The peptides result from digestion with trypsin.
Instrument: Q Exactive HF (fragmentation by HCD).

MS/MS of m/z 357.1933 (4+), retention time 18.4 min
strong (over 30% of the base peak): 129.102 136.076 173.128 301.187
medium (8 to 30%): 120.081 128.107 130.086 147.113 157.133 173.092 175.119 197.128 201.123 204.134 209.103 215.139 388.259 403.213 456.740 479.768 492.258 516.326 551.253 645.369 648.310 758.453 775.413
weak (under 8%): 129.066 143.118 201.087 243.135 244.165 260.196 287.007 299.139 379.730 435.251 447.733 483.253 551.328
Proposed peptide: SIEIAHTNMKPGK (99%)
PTMs: none
Molecular formula: C61H104N18O19S
Theoretical neutral mass: 1424.7446 Da
Share of listed intensity explained: 48%
Bonds covered: 7 of 12
Precursor neutral mass: 1424.744 Da
Order not shown by the fragments: S1-I2, E3-I4, T7-K10
Labelled peaks: 147.11 -> y1, 204.13 -> y2, 301.19 -> y3, 775.41 -> y7, 456.74 -> y8^2+, 492.26 -> y9^2+, 201.12 -> b2, 129.10 -> y1-H2O, 130.09 -> y1-NH3, 447.73 -> y8-H2O^2+, 483.25 -> y9-H2O^2+, 173.13 -> a2